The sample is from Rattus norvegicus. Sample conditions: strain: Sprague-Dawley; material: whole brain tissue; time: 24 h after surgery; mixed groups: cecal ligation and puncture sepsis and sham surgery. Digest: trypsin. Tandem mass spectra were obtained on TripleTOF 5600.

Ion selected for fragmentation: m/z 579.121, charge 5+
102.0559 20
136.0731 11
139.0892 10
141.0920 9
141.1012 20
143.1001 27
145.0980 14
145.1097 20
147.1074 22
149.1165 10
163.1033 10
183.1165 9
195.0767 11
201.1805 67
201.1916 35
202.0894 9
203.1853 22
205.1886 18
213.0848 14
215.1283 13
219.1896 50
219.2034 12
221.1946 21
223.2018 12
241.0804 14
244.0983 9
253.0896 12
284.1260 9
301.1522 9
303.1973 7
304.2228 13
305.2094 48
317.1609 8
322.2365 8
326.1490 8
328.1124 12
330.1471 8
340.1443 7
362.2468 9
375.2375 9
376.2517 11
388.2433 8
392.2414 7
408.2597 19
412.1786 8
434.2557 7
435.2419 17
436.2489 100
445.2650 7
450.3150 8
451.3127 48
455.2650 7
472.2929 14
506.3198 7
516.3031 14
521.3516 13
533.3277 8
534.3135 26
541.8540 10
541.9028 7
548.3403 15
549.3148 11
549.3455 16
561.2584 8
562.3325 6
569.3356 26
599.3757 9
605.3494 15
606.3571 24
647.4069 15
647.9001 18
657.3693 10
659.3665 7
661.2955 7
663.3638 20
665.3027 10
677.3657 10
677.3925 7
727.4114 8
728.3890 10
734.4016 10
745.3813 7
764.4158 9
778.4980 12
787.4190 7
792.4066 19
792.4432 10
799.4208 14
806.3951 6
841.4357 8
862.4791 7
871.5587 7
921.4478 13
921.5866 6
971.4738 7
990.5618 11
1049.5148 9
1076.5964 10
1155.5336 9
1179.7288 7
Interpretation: [iTRAQ8plex]-MLGGEEEK[iTRAQ8plex]DPDAQK[iTRAQ8plex]K[iTRAQ8plex]
Confidence: 99%
Elemental formula: C97[13C]28H211N31[15N]4O39S
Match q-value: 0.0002
Source protein: Complexin-2 (Cplx2, P84087)
Species: Rattus norvegicus
Order not fixed by the main ion series: G4-E6, E7-D9, A12-K14
Marked peaks:
y1 451.3127
y4(2+) 541.8540
y5(2+) 599.3757
y6(2+) 647.9001
b1 436.2489
b2 549.3455
b3 606.3571
b6 921.4478
b9(2+) 799.4208
y5-H2O 1179.7288
a1 408.2597
a2 521.3516
internal-PDA 284.1260
internal-DPD 328.1124
internal-PDAQ 412.1786
E immonium 102.0559
whole tag 305.2094